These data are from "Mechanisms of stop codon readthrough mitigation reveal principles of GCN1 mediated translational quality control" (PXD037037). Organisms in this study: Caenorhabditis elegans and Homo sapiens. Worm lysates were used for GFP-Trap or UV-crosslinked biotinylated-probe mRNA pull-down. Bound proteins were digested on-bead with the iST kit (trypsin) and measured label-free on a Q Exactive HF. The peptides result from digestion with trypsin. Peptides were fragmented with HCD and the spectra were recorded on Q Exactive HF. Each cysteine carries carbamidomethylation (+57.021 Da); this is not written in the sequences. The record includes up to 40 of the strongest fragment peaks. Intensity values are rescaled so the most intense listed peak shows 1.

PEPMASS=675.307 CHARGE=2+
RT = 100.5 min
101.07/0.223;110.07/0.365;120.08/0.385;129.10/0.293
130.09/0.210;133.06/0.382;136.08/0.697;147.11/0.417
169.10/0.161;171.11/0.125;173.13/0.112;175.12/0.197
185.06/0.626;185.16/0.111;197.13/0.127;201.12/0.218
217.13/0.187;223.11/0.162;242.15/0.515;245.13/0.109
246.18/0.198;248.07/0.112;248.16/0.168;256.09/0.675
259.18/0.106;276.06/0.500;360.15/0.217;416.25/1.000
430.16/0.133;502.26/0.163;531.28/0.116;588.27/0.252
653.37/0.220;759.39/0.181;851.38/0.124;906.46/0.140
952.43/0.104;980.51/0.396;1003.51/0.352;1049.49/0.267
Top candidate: DCAPFDIDPATK
Confidence: high
Molecular formula: C58H88N14O21S; Monoisotopic mass: 1348.5969 Da; Protein match: CDC50 family protein chat-1 (chat-1, H2L0H3); Position in protein: 140-151
Fragment matches:
120.08 → imm F
129.10 → y1-H2O
130.09 → y1-NH3
147.11 → y1
248.07 → a2
248.16 → y2
276.06 → b2
360.15 → int(PFD)
416.25 → y4
502.26 → y9++
531.28 → y5
588.27 → int(PFDID)
759.39 → y7
906.46 → y8
1003.51 → y9